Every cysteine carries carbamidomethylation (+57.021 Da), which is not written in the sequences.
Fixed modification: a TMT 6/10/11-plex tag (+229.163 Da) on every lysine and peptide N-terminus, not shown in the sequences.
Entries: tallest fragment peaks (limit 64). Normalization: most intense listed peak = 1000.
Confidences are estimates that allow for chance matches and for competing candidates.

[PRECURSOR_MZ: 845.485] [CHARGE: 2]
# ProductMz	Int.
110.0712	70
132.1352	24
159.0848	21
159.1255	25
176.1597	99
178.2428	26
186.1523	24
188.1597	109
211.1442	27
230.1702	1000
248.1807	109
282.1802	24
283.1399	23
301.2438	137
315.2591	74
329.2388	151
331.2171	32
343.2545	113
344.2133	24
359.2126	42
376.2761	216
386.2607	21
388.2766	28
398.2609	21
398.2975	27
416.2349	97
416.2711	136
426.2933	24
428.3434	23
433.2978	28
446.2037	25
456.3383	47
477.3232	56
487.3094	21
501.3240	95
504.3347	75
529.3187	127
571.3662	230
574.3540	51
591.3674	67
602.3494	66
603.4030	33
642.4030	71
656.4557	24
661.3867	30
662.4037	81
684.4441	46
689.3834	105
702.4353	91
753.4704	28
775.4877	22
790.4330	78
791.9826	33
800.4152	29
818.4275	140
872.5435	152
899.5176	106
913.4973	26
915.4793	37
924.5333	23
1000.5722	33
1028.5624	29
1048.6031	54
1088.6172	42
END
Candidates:
- VSWSEPLANTK (99%)
Formula: C71[13C]8H126N16[15N]2O22
Calculated mass: 1688.9503 Da
Share of listed intensity explained: 55%
Source protein: Immunoglobulin superfamily DCC subclass member 3 (IGDCC3, Q8IVU1)
Taxon: Homo sapiens
Residues the ladder does not order: none
Peaks accounted for: {"y1 +K": 376.2761, "y2 +T": 477.3232, "y3 +N": 591.3674, "y4 +A": 662.4037, "y5 +L": 775.4877, "y6 +P": 872.5435, "y8 +SE": 1088.6172, "b1 +V": 329.2388, "b2 +S": 416.2711, "b3 +W": 602.3494, "b4 +S": 689.3834, "b5 +E": 818.4275, "b6 +P": 915.4793, "b7 +L": 1028.5624, "b2-H2O": 398.2609, "b5-H2O": 800.4152, "a1": 301.2438, "a2": 388.2766, "a3": 574.3540, "a4": 661.3867, "a5": 790.4330, "a7": 1000.5722, "int PLA": 282.1802, "tag ion": 230.1702}

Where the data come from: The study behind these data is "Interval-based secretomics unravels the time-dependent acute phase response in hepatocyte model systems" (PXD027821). Organism(s): Homo sapiens. Conditions of this sample: material: secretome (cell culture supernatant). Proteolytic enzyme: trypsin. MS used: Q Exactive.